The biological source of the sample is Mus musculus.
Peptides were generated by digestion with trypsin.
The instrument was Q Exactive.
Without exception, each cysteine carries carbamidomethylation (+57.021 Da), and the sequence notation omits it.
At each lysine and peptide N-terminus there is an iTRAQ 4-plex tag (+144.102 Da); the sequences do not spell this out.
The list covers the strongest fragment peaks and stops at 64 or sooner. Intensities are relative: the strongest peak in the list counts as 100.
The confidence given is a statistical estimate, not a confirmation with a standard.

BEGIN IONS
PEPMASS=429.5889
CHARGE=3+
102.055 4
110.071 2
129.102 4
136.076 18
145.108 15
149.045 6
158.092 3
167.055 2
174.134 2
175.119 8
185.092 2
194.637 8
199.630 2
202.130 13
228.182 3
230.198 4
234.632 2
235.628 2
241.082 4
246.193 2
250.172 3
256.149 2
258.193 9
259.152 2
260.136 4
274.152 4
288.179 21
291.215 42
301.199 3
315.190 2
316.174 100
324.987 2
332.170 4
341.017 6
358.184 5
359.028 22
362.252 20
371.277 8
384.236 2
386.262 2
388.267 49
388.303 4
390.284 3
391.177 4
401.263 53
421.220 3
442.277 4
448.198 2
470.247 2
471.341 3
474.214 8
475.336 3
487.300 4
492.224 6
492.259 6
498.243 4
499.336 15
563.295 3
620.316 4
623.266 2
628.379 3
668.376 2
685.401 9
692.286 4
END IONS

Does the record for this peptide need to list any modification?
No reportable modification.

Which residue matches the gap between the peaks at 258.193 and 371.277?
The spacing comes out at 113.084. That corresponds to leucine or isoleucine (L/I), residue mass 113.084.

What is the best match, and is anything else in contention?
1. ILQEGVDPK (prob. 99%)

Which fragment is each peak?
102.055 = immonium E, 145.108 = intact tag, 194.637 = y2²⁺, 230.198 = a1, 258.193 = b1, 291.215 = y1, 371.277 = b2, 388.267 = y2, 471.341 = a3, 499.336 = b3, 628.379 = b4, 668.376 = b5-NH3, 685.401 = b5

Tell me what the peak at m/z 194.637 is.
The ion y2²⁺ gives the peak at m/z 194.637; it corresponds to the last 2 residues (PK), charge 2+.

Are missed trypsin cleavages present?
None were missed.

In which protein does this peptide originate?
Trifunctional enzyme subunit alpha, mitochondrial (Hadha, Q8BMS1), residues 561 to 569.

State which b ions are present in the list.
b1, b2, b3, b4 and b5.